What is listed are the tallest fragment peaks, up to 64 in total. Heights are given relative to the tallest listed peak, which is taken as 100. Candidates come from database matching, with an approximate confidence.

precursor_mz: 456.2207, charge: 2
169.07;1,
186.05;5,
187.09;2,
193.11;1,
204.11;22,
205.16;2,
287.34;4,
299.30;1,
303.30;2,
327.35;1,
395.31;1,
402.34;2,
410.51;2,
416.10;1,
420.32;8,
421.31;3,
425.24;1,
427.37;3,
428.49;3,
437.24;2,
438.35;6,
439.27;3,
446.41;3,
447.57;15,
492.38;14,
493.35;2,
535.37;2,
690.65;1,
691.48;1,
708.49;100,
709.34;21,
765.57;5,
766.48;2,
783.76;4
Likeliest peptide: [Carbamidomethyl]-YRDTDGK
Conf.: 0.70
Close rivals: another sequence or form - 0.30
Observed mass: 910.427 Da
Matched peaks:
b5 708.49
y2 204.11
b5 M+1 709.34
prec-H2O^2 447.57
b3 492.38
y4 420.32
b6 765.57
y4 M+1 421.31
b3 M+1 493.35
b6 M+1 766.48

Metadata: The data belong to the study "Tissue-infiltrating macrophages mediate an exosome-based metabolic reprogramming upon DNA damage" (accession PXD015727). The biological source of the sample is Mus musculus. Recorded for this sample: run type: fraction series; material: bone marrow-derived macrophage conditioned medium; medium: serum-free medium; time: 24 hours culture; extract: SDS-PAGE gel slices, in-gel trypsin digest. Proteolytic enzyme: trypsin. The instrument used was LTQ Orbitrap. Low-resolution MS/MS; allow 0.5 m/z on fragment masses.